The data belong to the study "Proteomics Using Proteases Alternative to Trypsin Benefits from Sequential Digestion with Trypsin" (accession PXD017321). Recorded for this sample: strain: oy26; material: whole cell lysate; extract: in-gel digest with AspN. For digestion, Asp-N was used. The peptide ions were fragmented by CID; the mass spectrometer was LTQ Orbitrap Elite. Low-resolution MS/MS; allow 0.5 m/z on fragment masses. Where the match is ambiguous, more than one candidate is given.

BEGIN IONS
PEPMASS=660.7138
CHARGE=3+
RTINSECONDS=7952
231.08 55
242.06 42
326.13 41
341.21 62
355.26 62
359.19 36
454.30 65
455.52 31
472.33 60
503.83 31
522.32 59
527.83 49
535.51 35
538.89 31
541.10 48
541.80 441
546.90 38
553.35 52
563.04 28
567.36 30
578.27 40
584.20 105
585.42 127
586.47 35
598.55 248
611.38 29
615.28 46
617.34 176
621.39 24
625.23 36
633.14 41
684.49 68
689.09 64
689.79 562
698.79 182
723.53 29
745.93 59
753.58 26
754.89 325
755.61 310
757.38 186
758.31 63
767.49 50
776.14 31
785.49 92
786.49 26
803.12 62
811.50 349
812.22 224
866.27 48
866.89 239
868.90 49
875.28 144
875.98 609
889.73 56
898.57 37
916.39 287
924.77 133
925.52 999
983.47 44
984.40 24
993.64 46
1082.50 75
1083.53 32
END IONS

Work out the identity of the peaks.
| m/z | ion |
|---|---|
| 231.08 | y2 |
| 359.19 | y3 |
| 472.33 | y4 |
| 585.42 | y5 |
| 684.49 | y6 |
| 785.49 | y7 |
| 898.57 | y8 |
| 812.22 | y15++ |
| 615.28 | b5 |
| 757.38 | b7 |
| 983.47 | b9 |
| 1082.50 | b10 |
| 541.80 | b10++ |
| 598.55 | b11++ |
| 698.79 | b13++ |
| 754.89 | b14++ |
| 811.50 | b15++ |
| 875.98 | b16++ |
| 454.30 | y4-H2O |
| 567.36 | y5-H2O |
| 767.49 | y7-H2O |
| 866.89 | b16-H2O++ or b16-NH3++ |
| 916.39 | b17-H2O++ or b17-NH3++ |
| 924.77 | y17-NH3++ or b17++ |
| 586.47 | y5 M+1 |
| 758.31 | b7 M+1 |
| 786.49 | y7 M+1 |
| 984.40 | b9 M+1 |
| 1083.53 | b10 M+1 |

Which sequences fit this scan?
DEIEKAAPEVLTVLLQVL
Probability correct: 99%